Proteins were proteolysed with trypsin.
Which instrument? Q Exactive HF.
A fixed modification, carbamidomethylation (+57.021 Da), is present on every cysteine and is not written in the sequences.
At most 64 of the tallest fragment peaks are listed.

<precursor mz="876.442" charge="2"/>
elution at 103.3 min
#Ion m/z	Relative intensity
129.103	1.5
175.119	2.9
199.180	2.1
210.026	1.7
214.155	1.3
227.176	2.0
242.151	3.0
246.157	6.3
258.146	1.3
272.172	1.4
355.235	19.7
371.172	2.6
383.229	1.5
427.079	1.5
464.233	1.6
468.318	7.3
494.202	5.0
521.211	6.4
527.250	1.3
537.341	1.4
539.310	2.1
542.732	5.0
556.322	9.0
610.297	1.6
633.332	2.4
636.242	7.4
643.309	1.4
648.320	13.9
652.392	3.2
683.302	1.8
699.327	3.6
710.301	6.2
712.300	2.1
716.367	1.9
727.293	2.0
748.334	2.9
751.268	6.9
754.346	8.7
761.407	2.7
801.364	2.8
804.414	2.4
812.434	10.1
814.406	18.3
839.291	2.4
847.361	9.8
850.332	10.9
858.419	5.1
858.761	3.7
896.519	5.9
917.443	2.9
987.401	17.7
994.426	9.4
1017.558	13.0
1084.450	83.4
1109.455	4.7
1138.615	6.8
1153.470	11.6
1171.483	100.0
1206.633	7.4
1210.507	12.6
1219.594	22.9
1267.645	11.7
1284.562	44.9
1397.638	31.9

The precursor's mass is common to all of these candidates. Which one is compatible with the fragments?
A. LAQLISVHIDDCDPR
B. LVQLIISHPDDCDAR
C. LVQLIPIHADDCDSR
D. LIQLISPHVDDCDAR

Answer: D (LIQLISPHVDDCDAR). Matched b and y ions: 2 for A, 5 for B, 1 for C and 17 for D.

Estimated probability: 0.99
Peak identities:
175.12: y1
246.16: y2
521.21: y4
636.24: y5
751.27: y6
850.33: y7
987.40: y8
494.20: y8++
1084.45: y9
542.73: y9++
1171.48: y10
1284.56: y11
1397.64: y12
699.33: y12++
227.18: b2
355.24: b3
468.32: b4
1153.47: y10-H2O
754.35: y13-H2O++
199.18: a2
214.16: int. IQ-CO
242.15: int. IQ